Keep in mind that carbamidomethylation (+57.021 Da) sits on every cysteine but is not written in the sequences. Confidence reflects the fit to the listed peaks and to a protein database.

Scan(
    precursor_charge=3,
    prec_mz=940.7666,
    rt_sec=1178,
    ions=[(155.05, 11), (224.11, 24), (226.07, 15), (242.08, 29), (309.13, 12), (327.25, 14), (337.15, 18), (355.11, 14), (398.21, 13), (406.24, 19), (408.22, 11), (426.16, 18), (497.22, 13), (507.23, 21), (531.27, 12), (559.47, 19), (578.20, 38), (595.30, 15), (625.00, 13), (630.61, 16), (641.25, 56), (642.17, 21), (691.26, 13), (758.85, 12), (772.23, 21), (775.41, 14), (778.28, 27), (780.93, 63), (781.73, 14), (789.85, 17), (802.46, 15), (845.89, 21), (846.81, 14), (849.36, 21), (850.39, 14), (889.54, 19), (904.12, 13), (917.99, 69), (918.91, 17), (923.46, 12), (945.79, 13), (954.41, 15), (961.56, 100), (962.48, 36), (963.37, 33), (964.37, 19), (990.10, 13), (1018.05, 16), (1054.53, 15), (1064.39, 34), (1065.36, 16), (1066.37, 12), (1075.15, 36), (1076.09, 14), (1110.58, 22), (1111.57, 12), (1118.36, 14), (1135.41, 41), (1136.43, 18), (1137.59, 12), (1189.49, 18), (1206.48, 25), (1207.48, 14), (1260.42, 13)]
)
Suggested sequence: ASTGGDDSGANAGGAAPGSLAATNASIATSGDK (0.90)
PTMs: none; Molecular formula: C111H182N36O50; Mass error: -0.9 ppm; Intensity explained: 35%; Cleavages seen: 12 of 32; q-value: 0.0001; Protein: Smrter, isoform G (Smr, M9PGZ8); Species: Drosophila melanogaster; Order not shown by the fragments: A1-G14, P17-L20, S30-K33
Matched peaks:
b(3)-H2O 242.08
y(4) 406.24
y(5) 507.23
y(6) 578.20
b(16)++ 630.61
y(7) 691.26
y(8) 778.28
y(17)++ 780.93
y(9) 849.36
y(9) isotope 850.39
y(10) 963.37
y(10) isotope 964.37
y(11) 1064.39
b(14) 1118.36
y(12) 1135.41
y(12) isotope 1136.43
y(13)-NH3 or b(15) 1189.49
y(13) 1206.48
y(13) isotope 1207.48
b(16) 1260.42

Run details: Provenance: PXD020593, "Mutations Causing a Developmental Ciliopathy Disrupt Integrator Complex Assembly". Species in the dataset: Drosophila melanogaster and Homo sapiens. Conditions of this sample: strain: S2. The digesting enzyme was trypsin. Instrument: Orbitrap Fusion. Fragment masses are of low resolution, good to about 0.5 m/z.